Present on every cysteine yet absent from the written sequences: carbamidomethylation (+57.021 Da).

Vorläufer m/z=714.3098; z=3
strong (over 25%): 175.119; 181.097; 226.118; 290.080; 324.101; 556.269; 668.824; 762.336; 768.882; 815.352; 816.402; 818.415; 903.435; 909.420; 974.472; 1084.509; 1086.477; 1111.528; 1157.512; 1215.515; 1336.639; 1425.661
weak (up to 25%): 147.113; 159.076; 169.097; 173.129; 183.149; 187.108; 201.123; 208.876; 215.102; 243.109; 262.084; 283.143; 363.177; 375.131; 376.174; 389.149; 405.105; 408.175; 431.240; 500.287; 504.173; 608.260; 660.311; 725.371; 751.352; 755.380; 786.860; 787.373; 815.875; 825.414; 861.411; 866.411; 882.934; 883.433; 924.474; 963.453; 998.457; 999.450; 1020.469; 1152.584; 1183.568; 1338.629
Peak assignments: 175.12 is y1 +R | 431.24 is y4 +GQA | 762.34 is y7 +SED | 861.41 is y8 +V | 998.46 is y9 +H | 1215.52 is y11 +GC | 608.26 is y11²⁺ | 1425.66 is y13 +PI | 786.86 is y14²⁺ +F | 909.42 is y17²⁺ +STG | 324.10 is b2 +YC
Shortlist:
1. YCSTGFPIGCHVSEDGQAR (99%)
Modifications: only the fixed ones
Calculated monoisotopic mass: 2139.9102 Da
Share of listed intensity explained: 17%
Bond coverage: 9 of 18
Neutral mass: 2139.908 Da
Residues the ladder does not order: Y1-C2, S3-G5, P7-I8, G9-C10, S13-D15, G16-A18

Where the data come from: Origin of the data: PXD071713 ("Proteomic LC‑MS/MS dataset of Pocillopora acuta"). The sample originates from Pocillopora acuta. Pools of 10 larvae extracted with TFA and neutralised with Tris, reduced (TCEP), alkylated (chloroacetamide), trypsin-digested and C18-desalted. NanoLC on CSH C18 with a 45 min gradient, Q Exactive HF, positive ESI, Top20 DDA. Peptides were produced with trypsin as the protease. Acquired on Q Exactive HF with HCD.